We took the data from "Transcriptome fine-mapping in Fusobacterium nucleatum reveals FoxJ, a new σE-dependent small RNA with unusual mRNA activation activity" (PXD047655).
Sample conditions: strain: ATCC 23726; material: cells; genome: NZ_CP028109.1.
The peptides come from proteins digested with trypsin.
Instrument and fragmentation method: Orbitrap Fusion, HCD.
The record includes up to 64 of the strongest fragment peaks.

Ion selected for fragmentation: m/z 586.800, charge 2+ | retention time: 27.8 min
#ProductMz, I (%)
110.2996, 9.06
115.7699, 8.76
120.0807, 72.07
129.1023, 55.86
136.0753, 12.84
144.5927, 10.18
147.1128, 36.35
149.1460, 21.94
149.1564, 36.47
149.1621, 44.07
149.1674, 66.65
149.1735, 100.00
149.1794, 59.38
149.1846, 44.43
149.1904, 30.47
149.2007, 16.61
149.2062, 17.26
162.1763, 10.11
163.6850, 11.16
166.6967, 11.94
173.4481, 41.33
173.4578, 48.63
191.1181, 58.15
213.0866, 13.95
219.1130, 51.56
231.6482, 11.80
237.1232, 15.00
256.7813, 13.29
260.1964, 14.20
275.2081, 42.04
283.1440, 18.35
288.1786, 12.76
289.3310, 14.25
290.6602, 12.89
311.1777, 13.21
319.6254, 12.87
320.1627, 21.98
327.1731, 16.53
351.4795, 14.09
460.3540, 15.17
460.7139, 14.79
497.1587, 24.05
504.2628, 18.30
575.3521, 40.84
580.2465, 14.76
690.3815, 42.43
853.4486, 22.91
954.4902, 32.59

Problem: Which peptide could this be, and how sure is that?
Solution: FATYN(deam)KGDKK (firm)

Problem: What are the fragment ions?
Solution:
- Imm-F, 120.08
- y1-H2O, 129.10
- Imm-Y, 136.08
- y1, 147.11
- a2, 191.12
- b2, 219.11
- y2, 275.21
- y5^2, 288.18
- b3, 320.16
- y9-H2O^2, 504.26
- y5, 575.35
- b5-H2O, 580.25
- y6, 690.38
- y7, 853.45
- y8, 954.49

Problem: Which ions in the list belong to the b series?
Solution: b2 and b3.

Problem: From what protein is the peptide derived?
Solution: Major outer membrane protein (HMPREF0397_1003, D5RCR8), residues 251 to 260.

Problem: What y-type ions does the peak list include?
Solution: y1, y2, y5, y6, y7 and y8.

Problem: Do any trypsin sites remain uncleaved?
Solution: The peptide has 2, after K6 and K9.